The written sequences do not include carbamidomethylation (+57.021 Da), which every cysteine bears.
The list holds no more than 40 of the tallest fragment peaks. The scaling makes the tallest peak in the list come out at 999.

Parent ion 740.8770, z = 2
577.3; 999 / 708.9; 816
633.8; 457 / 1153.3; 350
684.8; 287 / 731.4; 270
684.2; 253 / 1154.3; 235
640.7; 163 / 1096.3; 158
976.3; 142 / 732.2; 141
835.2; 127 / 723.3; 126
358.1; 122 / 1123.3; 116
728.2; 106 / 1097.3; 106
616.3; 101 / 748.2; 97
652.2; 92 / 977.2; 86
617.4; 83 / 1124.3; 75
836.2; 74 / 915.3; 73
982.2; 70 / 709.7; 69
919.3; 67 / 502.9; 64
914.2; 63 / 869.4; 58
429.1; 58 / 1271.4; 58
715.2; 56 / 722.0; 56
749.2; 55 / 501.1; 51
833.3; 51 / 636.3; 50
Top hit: LSALNM(ox)SPTFLDR [99%]
Mods: oxidation on M6
Chemical formula: C64H105N17O21S
Monoisotopic mass: 1479.7392 Da
Share of listed intensity explained: 19%
Bonds covered: 6 of 12
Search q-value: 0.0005
Protein's organism: Ceratopteris richardii
Measured neutral mass: 1479.739 Da
Annotation: 684.2 (y(12)(2+)) | 640.7 (y(11)(2+)) | 1096.3 (y(9)) | 835.2 (y(7)) | 1097.3 (y(9) M+1) | 748.2 (y(6)) | 836.2 (y(7) M+1) | 982.2 (y(8)) | 914.2 (b(9)-17) | 715.2 (b(7)-18) | 749.2 (y(6) M+1)

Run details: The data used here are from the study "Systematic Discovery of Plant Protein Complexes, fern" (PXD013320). Species of origin: Ceratopteris richardii. The sample: run type: fraction series; material: frond extract; extract: native extract, size exclusion chromatography. Proteins were subjected to digestion with trypsin. The spectra were recorded on Orbitrap Fusion. Fragment m/z values are accurate only to about 0.5.